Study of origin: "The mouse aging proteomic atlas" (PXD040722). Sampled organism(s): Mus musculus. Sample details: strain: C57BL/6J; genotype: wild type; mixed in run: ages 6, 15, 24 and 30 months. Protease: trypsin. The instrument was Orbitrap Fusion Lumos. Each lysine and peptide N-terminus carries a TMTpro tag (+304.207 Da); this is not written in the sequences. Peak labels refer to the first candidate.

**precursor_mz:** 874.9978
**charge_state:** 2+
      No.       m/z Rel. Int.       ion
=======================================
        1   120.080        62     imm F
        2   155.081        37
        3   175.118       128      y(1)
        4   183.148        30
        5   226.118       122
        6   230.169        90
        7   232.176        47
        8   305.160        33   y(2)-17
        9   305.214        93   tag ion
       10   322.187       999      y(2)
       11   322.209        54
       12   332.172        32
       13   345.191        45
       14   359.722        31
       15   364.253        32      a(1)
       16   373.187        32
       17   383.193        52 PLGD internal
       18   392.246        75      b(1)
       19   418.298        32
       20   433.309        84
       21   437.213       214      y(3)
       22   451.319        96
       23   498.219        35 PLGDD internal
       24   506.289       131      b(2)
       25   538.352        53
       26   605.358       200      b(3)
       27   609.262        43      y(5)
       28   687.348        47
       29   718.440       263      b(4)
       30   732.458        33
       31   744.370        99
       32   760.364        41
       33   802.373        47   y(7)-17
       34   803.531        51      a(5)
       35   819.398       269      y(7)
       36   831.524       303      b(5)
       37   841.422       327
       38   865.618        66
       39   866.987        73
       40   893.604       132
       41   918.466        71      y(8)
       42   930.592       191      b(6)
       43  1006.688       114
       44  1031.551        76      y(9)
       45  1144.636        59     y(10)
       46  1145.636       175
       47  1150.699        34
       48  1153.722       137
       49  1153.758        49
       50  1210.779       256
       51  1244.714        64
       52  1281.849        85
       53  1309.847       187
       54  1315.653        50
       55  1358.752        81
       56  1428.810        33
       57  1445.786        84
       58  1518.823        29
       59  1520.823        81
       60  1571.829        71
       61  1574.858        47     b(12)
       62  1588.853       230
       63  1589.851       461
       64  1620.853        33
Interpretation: SNVLLVPLGDDFR
Certainty: 99%
PTMs: only the fixed ones | Molecular formula: C73[13C]7H130N18[15N]2O23 | Explained intensity: 47% | Backbone bonds with an ion: 10 of 12 | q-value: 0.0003 | Residues whose order the peaks leave open: P7-L8, G9-D10